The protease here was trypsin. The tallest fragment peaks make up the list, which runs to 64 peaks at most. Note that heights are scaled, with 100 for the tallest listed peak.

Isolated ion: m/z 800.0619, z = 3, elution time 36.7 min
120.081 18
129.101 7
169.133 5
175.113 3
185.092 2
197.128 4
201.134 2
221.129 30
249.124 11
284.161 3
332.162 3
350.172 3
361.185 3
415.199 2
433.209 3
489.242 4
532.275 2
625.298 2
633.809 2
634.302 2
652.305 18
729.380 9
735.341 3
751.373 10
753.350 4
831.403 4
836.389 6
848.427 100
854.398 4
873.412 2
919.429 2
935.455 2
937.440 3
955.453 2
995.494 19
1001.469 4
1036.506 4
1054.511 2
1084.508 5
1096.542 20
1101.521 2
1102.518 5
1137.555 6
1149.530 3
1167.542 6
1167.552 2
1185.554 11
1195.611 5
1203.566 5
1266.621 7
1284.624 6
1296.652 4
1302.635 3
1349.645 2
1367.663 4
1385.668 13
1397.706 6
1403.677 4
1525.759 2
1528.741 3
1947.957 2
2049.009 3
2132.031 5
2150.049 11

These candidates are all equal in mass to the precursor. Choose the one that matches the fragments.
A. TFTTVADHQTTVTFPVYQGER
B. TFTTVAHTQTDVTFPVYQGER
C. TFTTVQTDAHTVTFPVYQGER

Answer A: TFTTVADHQTTVTFPVYQGER.

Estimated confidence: 99%
Peak annotations:
imm(F)	120.08
PV-CO internal	169.13
PV internal	197.13
a2	221.13
b2	249.12
b3-H2O	332.16
b3	350.17
y3	361.19
b4-H2O	433.21
y4	489.24
b5-H2O	532.28
y5	652.31
y6	751.37
y7-NH3	831.40
y7	848.43
b8	873.41
y8	995.49
b9	1001.47
b10-H2O	1084.51
y9	1096.54
b10	1102.52
b11-H2O	1185.55
y10	1195.61
b11	1203.57
b12-H2O	1284.62
y11	1296.65
b12	1302.64
b13-H2O	1385.67
y12	1397.71
b13	1403.68
y13	1525.76
y17	1947.96
y18	2049.01
y19-H2O	2132.03
y19	2150.05